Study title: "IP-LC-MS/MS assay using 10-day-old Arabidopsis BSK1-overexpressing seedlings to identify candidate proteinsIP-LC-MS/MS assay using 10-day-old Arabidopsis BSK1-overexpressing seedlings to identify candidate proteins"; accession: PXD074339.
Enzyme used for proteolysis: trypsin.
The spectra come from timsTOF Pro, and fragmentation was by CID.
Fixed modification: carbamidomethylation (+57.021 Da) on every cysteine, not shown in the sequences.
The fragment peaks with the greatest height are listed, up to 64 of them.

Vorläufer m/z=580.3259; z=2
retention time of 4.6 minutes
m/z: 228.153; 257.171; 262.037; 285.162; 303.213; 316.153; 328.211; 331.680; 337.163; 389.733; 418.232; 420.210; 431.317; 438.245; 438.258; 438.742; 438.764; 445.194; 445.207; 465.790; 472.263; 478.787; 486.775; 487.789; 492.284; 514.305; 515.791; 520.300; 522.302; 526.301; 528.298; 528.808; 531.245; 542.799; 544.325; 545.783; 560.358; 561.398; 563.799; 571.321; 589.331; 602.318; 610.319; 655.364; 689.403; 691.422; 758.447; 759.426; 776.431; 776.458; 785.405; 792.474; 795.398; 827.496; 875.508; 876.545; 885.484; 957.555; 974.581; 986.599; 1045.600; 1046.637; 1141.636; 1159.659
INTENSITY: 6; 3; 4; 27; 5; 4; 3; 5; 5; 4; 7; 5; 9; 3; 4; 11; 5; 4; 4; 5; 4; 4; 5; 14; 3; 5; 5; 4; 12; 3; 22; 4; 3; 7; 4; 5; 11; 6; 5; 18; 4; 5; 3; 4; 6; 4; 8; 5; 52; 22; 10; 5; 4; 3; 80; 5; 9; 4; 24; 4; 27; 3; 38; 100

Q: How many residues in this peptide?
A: It has 10 residues.

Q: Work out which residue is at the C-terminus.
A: Arginine, symbol R.

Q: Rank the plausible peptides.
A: NAVVSEEKKR
Est. probability: 99%

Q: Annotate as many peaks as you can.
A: 1159.659: precursor+ | 875.508: y7+ | 776.431: y6+ | 285.162: b3+ | 1045.600: y9+ | 974.581: y8+ | 571.321: precursor-H2O++ | 487.789: y8++ | 560.358: y4+ | 431.317: y3+ | 689.403: y5+ | 420.210: b8-H2O++ | 303.213: y2+ | 514.305: y9-H2O++ | 445.194: internal VSEE | 478.787: y8-H2O++ | 957.555: y8-NH3+ | 316.153: internal VSE | 438.245: y7++

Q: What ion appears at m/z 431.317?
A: The peak at m/z 431.317 is y3+: the last 3 residues (KKR), charge 1+.

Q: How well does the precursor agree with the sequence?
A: Taking 580.3251 as the calculated m/z, the error equals +1.3 ppm.

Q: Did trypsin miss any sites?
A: Missed cleavages: 2; C-terminal to K8 and K9.